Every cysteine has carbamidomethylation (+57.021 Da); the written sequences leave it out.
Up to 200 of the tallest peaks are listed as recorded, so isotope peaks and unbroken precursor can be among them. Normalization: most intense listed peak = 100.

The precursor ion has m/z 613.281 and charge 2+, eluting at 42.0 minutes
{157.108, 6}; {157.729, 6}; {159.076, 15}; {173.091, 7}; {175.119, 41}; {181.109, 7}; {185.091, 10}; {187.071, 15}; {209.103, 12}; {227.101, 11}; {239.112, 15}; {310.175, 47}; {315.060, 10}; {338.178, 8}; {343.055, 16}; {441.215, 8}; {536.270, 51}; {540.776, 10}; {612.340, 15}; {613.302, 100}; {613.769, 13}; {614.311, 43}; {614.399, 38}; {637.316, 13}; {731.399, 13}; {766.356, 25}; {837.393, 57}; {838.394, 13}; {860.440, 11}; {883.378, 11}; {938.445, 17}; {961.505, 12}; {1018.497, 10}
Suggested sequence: ADTTAETPEYK
P(correct): 99%
Formula: C52H80N12O22 | Monoisotopic mass: 1224.5510 Da | Share of listed intensity explained: 39% | Bond coverage: 7 of 10 | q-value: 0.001 | Protein match: Isoleucine--tRNA ligase (ileS, Q5LNR7) | Protein positions: 3-13 | Protein's organism: Ruegeria pomeroyi | Specificity: one end was not made by the enzyme | Order not shown by the fragments: A1-D2, P8-E9, Y10-K11
Peak labels: a2 at 159.08 | internal TA at 173.09 | b2 at 187.07 | internal PE at 227.10 | y2 at 310.18 | y4 at 536.27 | y5 at 637.32 | y6 at 766.36 | y7 at 837.39 | y7 M+1 at 838.39 | y8 at 938.45

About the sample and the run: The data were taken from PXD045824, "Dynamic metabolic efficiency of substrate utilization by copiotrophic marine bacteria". The study's record names Alteromonas macleodii and Ruegeria pomeroyi DSS-3. Conditions of this sample: strain: DSS-3; material: cells; medium: acetate. Cleaved with trypsin. Mass spectrometer: Orbitrap Fusion.